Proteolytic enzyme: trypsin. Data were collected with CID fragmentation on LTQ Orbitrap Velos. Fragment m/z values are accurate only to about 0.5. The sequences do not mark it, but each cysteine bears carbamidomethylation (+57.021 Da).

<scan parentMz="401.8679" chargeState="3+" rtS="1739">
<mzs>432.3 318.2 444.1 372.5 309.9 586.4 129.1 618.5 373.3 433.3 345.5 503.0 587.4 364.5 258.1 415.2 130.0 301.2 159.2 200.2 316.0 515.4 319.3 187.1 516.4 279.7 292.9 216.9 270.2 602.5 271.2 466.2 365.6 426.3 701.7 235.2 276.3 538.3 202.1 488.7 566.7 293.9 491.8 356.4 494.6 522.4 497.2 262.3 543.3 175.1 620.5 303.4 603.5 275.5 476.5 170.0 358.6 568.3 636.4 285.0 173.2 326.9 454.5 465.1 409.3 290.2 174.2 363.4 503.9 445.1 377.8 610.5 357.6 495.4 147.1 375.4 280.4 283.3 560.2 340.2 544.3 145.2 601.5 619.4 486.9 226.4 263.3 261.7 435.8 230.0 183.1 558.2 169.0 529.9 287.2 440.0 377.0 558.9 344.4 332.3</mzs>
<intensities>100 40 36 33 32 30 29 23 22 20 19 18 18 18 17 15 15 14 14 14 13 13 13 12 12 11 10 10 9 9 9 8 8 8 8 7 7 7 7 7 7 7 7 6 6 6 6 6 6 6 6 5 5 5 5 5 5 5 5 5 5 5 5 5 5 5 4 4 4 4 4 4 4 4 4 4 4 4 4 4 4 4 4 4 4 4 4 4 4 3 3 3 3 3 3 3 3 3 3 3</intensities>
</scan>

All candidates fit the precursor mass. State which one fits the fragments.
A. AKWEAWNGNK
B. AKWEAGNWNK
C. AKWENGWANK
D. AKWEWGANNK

Option A. Matched ions (b and y): 17 for A, 12 for B, 9 for C and 11 for D.

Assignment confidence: very high
Explained peaks:
mz,ion
129.1,y1-H2O+
147.1,y1+
159.2,imm. W
200.2,b2+
216.9,y4++
309.9,y5++
318.2,y3+
345.5,y6++
415.2,y4-NH3+
432.3,y4+
433.3,y4+ iso1
444.1,b7++
503.0,y8++
515.4,b4+
586.4,b5+
618.5,y5+
619.4,y5+ iso1